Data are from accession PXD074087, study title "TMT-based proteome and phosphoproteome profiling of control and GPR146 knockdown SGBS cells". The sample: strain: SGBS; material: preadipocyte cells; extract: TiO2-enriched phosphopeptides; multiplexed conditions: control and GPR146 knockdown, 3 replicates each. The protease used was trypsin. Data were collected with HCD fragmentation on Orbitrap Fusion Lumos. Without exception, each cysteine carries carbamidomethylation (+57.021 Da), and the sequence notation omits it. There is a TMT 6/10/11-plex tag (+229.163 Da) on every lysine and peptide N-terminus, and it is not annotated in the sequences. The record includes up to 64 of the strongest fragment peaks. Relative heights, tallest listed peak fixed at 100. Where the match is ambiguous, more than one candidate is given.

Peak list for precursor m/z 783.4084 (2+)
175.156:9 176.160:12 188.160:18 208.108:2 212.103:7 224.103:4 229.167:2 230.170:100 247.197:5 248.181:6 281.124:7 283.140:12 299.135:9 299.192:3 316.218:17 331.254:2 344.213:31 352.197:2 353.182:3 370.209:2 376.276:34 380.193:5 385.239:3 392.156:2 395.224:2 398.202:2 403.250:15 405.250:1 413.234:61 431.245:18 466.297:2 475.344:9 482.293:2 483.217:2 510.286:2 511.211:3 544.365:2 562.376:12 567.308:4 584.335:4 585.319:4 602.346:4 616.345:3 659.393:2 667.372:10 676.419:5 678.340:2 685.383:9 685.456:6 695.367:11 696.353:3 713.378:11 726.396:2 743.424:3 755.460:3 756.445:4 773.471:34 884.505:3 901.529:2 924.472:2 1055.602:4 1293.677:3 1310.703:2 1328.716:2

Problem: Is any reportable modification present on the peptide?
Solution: The answer is yes: phosphorylation on S2.

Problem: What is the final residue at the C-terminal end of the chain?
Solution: Residue: lysine (K).

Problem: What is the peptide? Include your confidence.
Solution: NS[+79.9663]PGQPNSVK
Conf.: very high, 99%

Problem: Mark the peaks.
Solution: 376.28 y1, 475.34 y2, 562.38 y3, 676.42 y4, 773.47 y5, 901.53 y6, 1055.60 y8, 344.21 b1, 511.21 b2, 544.37 y3-H2O, 659.39 y4-NH3, 755.46 y5-H2O, 756.45 y5-NH3, 884.51 y6-NH3, 413.23 b2-H3PO4, 510.29 b3-H3PO4, 567.31 b4-H3PO4, 695.37 b5-H3PO4, 316.22 a1, 483.22 a2, 212.10 internal PN, 281.12 internal PNS-H2O, 283.14 internal PGQ, 299.14 internal PNS, 380.19 internal PGQP, 398.20 internal PNSV, 230.17 tag ion

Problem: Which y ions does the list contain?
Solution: y1, y2, y3, y4, y5, y6 and y8.

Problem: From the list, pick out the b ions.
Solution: b1 and b2.

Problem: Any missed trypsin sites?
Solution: Count: 0.

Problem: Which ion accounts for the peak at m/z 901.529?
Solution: The m/z 901.529 peak is y6, meaning the last 6 residues (QPNSVK), charge 1+.